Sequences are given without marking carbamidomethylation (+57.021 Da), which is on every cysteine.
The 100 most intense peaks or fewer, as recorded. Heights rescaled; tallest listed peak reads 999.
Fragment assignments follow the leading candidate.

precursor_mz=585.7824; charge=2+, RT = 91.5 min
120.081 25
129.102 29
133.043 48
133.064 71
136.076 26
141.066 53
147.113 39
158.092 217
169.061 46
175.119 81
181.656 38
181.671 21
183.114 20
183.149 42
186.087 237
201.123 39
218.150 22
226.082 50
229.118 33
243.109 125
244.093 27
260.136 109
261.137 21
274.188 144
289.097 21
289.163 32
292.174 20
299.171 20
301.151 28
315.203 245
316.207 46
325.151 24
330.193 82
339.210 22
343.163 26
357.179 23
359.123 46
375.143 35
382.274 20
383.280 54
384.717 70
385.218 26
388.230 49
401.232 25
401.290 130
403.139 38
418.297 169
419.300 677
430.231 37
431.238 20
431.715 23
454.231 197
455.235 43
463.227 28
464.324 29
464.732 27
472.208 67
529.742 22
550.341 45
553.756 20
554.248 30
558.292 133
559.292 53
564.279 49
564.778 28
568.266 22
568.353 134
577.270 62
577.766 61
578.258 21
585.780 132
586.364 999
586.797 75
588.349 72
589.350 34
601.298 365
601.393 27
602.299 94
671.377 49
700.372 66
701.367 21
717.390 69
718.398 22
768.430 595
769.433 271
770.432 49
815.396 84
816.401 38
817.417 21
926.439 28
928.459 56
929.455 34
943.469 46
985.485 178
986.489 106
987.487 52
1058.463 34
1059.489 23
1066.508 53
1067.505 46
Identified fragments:
| m/z | ion |
|---|---|
| 147.113 | y1 |
| 218.150 | y2 |
| 315.203 | y3 |
| 430.231 | y4 |
| 558.292 | y6 |
| 671.377 | y7 |
| 768.430 | y8 |
| 384.717 | y8++ |
| 928.459 | y9 |
| 464.732 | y9++ |
| 985.485 | y10 |
| 186.087 | b2 |
| 243.109 | b3 |
| 403.139 | b4 |
| 129.102 | y1-H2O |
| 201.123 | y2-NH3 |
| 169.061 | b2-NH3 |
| 226.082 | b3-NH3 |
| 158.092 | a2 |
| 375.143 | a4 |
| 577.270 | precursor-NH3++ |
| 585.780 | precursor++ |
| 244.093 | internal-GAD |
| 289.097 | internal-AGC |
| 454.231 | internal-PLGAD |
| 133.043 | Imm-C(cam) |
| 316.207 | y3 isotope |
| 385.218 | y8++ isotope |
| 431.238 | y4 isotope |
| 455.235 | internal-PLGAD isotope |
| 559.292 | y6 isotope |
| 577.766 | precursor-NH3++ isotope |
| 769.433 | y8 isotope |
| 770.432 | y8 2nd isotope |
| 929.455 | y9 isotope |
| 986.489 | y10 isotope |
| 987.487 | y10 2nd isotope |
Peptide: NAGCPLGADPAK
Estimated probability: 99%
Other candidates: none
Modifications: only the fixed ones
Chemical formula: C48H79N15O17S
Monoisotopic mass: 1169.5499 Da
Matched intensity: 42%
Bond coverage: 9 of 11
Protein: Serine protease Hip1 (hip1, P9WHR3)
Residues: 285-296
Organism: Mycobacterium tuberculosis
Observed mass: 1169.550 Da
Apparently also in the isolation window: LDQDVPDDVR, 2+, precursor 586.28. Ions: y1 175.119, b2 229.118, y2 274.188, b3 357.179, b4 472.208, y5 601.298, y7 815.396

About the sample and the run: The sample derives from Mycobacterium tuberculosis H37Rv. Proteins were subjected to digestion with trypsin. Which instrument? Orbitrap Eclipse.